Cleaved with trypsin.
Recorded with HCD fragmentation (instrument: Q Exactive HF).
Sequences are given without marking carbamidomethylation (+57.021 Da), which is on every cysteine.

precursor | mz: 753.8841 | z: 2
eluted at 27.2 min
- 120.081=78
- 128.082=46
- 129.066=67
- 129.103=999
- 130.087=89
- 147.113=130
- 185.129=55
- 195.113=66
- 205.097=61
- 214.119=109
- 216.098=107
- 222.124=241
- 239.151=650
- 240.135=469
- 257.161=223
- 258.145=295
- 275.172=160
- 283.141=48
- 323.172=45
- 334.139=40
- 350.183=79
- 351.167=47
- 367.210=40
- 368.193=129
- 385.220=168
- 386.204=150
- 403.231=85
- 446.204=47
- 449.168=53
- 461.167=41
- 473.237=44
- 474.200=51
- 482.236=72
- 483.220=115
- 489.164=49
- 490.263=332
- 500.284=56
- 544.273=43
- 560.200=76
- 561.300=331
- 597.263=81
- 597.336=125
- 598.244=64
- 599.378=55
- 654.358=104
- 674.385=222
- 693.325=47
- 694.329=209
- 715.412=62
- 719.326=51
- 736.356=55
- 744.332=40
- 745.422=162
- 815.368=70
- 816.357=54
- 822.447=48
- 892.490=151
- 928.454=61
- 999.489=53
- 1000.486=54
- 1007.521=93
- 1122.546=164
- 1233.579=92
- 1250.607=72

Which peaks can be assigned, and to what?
{"147.11": "y1", "275.17": "y2", "403.23": "y3", "490.26": "y4", "561.30": "y5", "674.39": "y6", "745.42": "y7", "892.49": "y8", "1007.52": "y9", "1122.55": "y10", "1250.61": "y11", "257.16": "b2", "385.22": "b3", "129.10": "y1-H2O", "130.09": "y1-NH3", "258.15": "y2-NH3", "386.20": "y3-NH3", "473.24": "y4-NH3", "544.27": "y5-NH3", "1233.58": "y11-NH3", "239.15": "b2-H2O", "240.14": "b2-NH3", "367.21": "b3-H2O", "368.19": "b3-NH3", "482.24": "b4-H2O", "483.22": "b4-NH3", "597.26": "b5-H2O", "598.24": "b5-NH3", "744.33": "b6-H2O", "815.37": "b7-H2O", "816.36": "b7-NH3", "928.45": "b8-H2O", "999.49": "b9-H2O", "185.13": "internal-AL", "216.10": "internal-SQ", "334.14": "internal-DFA", "449.17": "internal-DDFA", "120.08": "immonium F", "1000.49": "b9-H2O+i"}

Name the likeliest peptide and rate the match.
QKQDDFALASQQK
Probability correct: 0.99

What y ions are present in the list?
y1, y2, y3, y4, y5, y6, y7, y8, y9, y10 and y11.